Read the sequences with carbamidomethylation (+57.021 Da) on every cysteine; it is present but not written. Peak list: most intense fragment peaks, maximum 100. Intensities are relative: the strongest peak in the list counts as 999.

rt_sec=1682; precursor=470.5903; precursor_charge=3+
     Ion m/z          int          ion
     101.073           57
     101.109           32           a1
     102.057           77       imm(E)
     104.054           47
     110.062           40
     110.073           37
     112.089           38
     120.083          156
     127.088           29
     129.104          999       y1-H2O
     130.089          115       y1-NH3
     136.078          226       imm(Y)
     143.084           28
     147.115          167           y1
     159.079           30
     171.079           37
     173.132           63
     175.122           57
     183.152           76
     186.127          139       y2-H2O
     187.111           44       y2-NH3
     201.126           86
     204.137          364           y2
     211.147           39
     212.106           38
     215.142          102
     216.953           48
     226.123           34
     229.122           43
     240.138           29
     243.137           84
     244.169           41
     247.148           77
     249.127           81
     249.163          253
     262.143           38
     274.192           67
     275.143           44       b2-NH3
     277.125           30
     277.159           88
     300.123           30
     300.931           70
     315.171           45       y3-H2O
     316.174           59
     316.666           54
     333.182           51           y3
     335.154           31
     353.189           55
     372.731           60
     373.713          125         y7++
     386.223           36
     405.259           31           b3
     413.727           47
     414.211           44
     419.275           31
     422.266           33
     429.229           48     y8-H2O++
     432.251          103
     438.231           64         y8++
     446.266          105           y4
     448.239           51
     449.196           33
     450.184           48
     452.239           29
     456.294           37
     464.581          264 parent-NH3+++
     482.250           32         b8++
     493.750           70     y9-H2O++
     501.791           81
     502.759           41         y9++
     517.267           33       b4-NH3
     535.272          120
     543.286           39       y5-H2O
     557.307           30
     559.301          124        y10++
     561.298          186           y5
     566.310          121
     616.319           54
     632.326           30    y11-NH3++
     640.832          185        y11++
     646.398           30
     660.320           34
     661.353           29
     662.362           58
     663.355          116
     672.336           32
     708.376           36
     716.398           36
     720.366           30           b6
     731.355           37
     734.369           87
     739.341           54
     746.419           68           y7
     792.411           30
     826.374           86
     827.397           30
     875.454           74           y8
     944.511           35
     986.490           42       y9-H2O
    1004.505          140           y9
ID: KYIEEGKDLEGK picked at isotope +1, highly likely
Mods: none; Monoisotopic mass: 1407.7246 Da; Share of listed intensity explained: 51%; Cleavages seen: 11 of 11; Precursor neutral mass: 1408.749 Da (M+1 peak); Residues whose order the peaks leave open: none

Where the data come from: The sample: material: bacterial cells; medium: meat simulation medium; time: exponential growth phase. Proteolysis was carried out with trypsin. Setup: Q Exactive HF-X, HCD.